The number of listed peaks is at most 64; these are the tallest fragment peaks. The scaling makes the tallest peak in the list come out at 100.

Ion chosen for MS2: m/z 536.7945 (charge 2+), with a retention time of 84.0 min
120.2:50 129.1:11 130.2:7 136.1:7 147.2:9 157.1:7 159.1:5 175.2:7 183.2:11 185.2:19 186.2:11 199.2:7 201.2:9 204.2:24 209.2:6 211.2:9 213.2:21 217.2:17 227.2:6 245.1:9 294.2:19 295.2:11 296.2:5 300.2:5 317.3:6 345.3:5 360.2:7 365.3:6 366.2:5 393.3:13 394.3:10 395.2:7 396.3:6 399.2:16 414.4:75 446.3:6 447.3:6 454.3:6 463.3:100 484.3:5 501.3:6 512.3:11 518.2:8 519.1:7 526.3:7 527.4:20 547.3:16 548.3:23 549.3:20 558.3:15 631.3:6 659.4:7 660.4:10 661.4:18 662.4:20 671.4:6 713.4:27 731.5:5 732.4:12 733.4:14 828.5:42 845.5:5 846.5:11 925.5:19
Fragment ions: {"y(1)": 147.2, "y(2)": 204.2, "y(3)": 317.3, "y(4)": 414.4, "y(5)": 527.4, "y(6)": 713.4, "y(7)": 828.5, "y(8)": 925.5, "y(8)^2+": 463.3, "b(2)": 245.1, "b(3)": 360.2, "b(5)": 659.4, "y(1)-18": 129.1, "y(3)-17": 300.2, "b(2)-18": 227.2, "a(2)": 217.2, "immonium W": 159.1}
Peptide candidates:
* FPDWLPLGK 99%
Formula: C54H77N11O12
Monoisotopic mass: 1071.5753 Da
Precursor error: -0.8 ppm
Bonds covered: 8 of 8
Measured neutral mass: 1071.574 Da

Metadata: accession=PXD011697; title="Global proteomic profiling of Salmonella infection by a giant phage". This sample is of Salmonella phage SPN3US origin. Conditions of this sample: material: cells; medium: M9CA medium with glucose. Peptides were produced with trypsin as the protease. The instrument was Orbitrap Fusion Lumos. Low-resolution MS/MS; allow 0.5 m/z on fragment masses.